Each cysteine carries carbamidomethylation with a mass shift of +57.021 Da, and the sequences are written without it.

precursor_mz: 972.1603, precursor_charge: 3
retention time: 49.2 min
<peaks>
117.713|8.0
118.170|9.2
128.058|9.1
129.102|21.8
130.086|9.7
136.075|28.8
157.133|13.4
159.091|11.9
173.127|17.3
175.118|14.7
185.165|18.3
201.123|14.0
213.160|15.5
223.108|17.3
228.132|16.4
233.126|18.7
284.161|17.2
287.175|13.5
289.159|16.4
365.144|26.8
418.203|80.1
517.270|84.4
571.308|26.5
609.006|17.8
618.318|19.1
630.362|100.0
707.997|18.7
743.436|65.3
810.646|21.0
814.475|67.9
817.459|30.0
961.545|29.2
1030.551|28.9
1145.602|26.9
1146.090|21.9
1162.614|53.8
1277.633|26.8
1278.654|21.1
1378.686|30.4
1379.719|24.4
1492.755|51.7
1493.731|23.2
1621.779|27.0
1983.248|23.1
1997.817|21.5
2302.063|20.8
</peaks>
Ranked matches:
1) TNKQVFVSYNLQNTDSNFALLVENR, secure, 99%
Modified residues: none | Chemical formula: C128H200N36O42 | Calculated mass: 2913.4621 Da | Intensity explained: 61% | Bond coverage: 13 of 24 | Protein match: Proteasome assembly chaperone 4 (PSMG4, Q5JS54) | Observed mass: 2913.459 Da | Order taken from the database: T1-V7, S8-Q12, S16-N17
What each peak is: 175.118 y1 +R | 289.159 y2 +N | 418.203 y3 +E | 517.270 y4 +V | 630.362 y5 +L | 743.436 y6 +L | 814.475 y7 +A | 961.545 y8 +F | 1162.614 y10 +SN | 1277.633 y11 +D | 1378.686 y12 +T | 1492.755 y13 +N | 817.459 b7 | 1145.602 y10-17 | 185.165 LV-28 internal | 213.160 LV internal | 228.132 QV internal | 365.144 SYN internal | 136.075 Y immonium

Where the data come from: The sample was prepared from Homo sapiens. Proteolytic enzyme: trypsin. Fragmentation used: HCD.